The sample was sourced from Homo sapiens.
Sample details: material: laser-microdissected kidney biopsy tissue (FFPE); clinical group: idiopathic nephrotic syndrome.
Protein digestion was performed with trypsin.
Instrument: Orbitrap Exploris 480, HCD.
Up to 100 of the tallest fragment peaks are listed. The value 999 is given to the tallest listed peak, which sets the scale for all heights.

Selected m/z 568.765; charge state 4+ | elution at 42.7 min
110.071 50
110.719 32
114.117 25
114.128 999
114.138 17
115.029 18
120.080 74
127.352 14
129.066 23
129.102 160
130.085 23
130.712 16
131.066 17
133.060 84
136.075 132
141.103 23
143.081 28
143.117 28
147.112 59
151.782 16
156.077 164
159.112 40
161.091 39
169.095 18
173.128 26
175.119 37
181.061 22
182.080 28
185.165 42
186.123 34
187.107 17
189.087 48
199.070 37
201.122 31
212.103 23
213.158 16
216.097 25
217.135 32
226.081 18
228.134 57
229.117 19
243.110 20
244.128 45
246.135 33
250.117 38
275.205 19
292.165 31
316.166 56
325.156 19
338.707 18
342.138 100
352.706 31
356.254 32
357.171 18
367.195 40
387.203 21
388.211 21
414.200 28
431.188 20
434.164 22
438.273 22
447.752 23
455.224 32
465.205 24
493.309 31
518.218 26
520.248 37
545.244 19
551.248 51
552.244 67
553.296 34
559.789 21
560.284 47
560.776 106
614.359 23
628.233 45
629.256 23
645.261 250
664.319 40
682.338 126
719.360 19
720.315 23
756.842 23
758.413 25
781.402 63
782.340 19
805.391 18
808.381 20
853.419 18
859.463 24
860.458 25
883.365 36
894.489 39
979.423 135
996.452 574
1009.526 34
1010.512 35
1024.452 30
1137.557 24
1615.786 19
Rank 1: TSQNSELNNM(+15.99)QDLVEDYKK (0.99)
Calculated mass: 2271.0325 Da
Explained intensity: 21%
Cleavages seen: 13 of 18
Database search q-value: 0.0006
Taxon: Homo sapiens
Measured neutral mass: 2271.031 Da
Order not fixed by the main ion series: T1-S2, Q3-N4, E6-L7, N8-M10
Annotation:
147.112 → y1
275.205 → y2
438.273 → y3
553.296 → y4
682.338 → y5
781.402 → y6
894.489 → y7
447.752 → y7++
1009.526 → y8
1137.557 → y9
756.842 → y12++
189.087 → b2
431.188 → b4
518.218 → b5
129.102 → y1-H2O
130.085 → y1-NH3
664.319 → y5-H2O
560.284 → y9-H2O++
560.776 → y9-NH3++
629.256 → b6-H2O
161.091 → a2
136.075 → Y immonium